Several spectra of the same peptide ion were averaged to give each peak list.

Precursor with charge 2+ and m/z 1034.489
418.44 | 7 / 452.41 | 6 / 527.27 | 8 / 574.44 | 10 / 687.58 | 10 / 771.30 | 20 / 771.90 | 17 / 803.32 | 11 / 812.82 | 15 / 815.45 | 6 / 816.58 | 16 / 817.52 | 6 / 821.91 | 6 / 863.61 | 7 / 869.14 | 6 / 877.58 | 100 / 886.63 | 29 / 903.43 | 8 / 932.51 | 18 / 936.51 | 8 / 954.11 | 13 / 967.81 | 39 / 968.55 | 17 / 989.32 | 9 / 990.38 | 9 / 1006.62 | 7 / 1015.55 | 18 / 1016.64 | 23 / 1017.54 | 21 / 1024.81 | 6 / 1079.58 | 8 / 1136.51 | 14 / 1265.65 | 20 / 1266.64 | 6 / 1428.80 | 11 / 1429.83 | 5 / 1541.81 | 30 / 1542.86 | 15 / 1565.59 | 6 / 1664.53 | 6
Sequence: (itraq8)-VVNEGEFGEYITEYD
ID confidence: high
Competing matches: none in contention
Modifications: an iTRAQ 8-plex tag on the N-terminus
Calculated monoisotopic mass: 2066.9627 Da
Intensity explained: 27%
Bond coverage: 6 of 14
Protein: EP1-like glycoprotein 2 (At1g78830, Q9ZVA2)
Protein positions: 32-46
Species: Arabidopsis thaliana
Marked peaks:
418.44 | 7 = n/a / 452.41 | 6 = n/a / 527.27 | 8 = y4 / 574.44 | 10 = n/a / 687.58 | 10 = n/a / 771.30 | 20 = n/a / 771.90 | 17 = n/a / 803.32 | 11 = y6 / 812.82 | 15 = n/a / 815.45 | 6 = n/a / 816.58 | 16 = n/a / 817.52 | 6 = n/a / 821.91 | 6 = n/a / 863.61 | 7 = n/a / 869.14 | 6 = n/a / 877.58 | 100 = n/a / 886.63 | 29 = n/a / 903.43 | 8 = n/a / 932.51 | 18 = b6 or y7 / 936.51 | 8 = n/a / 954.11 | 13 = n/a / 967.81 | 39 = n/a / 968.55 | 17 = n/a / 989.32 | 9 = y8 / 990.38 | 9 = n/a / 1006.62 | 7 = n/a / 1015.55 | 18 = n/a / 1016.64 | 23 = n/a / 1017.54 | 21 = n/a / 1024.81 | 6 = n/a / 1079.58 | 8 = b7 / 1136.51 | 14 = y9 or b8 / 1265.65 | 20 = b9 or y10 / 1266.64 | 6 = n/a / 1428.80 | 11 = b10 / 1429.83 | 5 = b10 isotope / 1541.81 | 30 = b11 / 1542.86 | 15 = b11 isotope / 1565.59 | 6 = y13 / 1664.53 | 6 = y14

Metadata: The sample was obtained from Arabidopsis thaliana. Fragmentation: CID. Fragment m/z values are accurate only to about 0.5.